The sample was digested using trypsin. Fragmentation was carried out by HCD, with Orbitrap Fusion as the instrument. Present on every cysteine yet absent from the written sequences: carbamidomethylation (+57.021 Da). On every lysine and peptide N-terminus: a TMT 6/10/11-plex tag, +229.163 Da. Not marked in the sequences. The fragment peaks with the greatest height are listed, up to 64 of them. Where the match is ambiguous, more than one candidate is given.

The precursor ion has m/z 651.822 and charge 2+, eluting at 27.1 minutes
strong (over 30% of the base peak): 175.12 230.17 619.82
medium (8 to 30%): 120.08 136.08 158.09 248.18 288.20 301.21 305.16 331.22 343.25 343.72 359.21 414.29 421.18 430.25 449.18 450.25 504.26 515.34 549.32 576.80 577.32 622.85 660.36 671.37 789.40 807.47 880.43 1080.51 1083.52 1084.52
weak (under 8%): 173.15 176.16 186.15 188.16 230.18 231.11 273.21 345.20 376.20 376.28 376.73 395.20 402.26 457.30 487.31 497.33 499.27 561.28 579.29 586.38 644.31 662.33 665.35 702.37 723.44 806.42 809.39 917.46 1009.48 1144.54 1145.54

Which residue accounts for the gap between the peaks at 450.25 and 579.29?
Measured gap 129.04 versus residue mass 129.04: a match to glutamate (E).

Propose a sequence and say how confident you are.
EAFM(+15.99)EQFR
Assignment confidence: 0.99
Could also be: none

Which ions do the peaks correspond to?
  120.08 imm(F)
  158.09 y1-NH3
  175.12 y1
  230.17 cleaved tag
  305.16 y2-NH3
  331.22 a1
  359.21 b1
  402.26 a2
  430.25 b2
  450.25 y3
  549.32 a3
  561.28 y4-H2O
  577.32 b3
  579.29 y4
  619.82 parent-CH4SO^2+
  660.36 b4-CH4SO
  662.33 y5-CH4SO
  789.40 b5-CH4SO
  809.39 y6-CH4SO
  880.43 y7-CH4SO
  917.46 b6-CH4SO

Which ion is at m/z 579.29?
That's y4 at m/z 579.29, in other words the last 4 residues (EQFR), charge 1+.

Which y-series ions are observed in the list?
y1, y3 and y4.